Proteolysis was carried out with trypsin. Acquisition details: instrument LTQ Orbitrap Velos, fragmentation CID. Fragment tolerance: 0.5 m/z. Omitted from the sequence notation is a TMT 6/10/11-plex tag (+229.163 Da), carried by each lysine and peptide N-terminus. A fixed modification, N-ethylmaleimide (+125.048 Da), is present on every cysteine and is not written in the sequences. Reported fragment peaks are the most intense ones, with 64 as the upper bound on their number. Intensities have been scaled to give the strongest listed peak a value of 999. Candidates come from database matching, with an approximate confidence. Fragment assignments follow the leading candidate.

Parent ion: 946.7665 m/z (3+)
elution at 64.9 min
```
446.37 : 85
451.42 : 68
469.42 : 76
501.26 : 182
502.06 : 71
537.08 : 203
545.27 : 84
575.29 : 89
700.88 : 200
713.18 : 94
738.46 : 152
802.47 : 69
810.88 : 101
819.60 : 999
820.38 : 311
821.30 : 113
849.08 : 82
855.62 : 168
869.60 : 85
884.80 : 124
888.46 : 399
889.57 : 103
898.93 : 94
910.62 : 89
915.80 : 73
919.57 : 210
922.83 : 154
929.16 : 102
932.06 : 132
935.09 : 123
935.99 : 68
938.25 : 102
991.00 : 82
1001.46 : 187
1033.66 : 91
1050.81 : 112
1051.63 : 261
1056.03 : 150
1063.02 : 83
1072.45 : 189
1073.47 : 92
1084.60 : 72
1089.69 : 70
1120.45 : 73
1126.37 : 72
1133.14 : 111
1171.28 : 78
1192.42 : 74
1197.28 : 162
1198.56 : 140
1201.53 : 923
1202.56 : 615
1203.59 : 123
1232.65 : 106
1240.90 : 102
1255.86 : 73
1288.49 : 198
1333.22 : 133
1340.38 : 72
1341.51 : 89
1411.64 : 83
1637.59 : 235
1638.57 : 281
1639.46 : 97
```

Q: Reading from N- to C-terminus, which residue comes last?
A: It is arginine (R).

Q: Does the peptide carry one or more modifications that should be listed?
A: Nope.

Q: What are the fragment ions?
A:
446.37: y4
545.27: b3
575.29: y5
738.46: y6
819.60: y13²⁺
869.60: y7
888.46: b6
889.57: b6+i
919.57: y15²⁺
1001.46: b7
1050.81: b16²⁺
1072.45: b8
1073.47: b8+i
1197.28: b18²⁺
1201.53: b9
1202.56: b9+i
1240.90: y21²⁺ or b19²⁺
1340.38: y10
1411.64: y11
1637.59: y13
1638.57: y13+i

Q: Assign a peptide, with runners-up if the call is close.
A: EGENTQIAEPEACDQMYESLAR
ID confidence: confident, 99%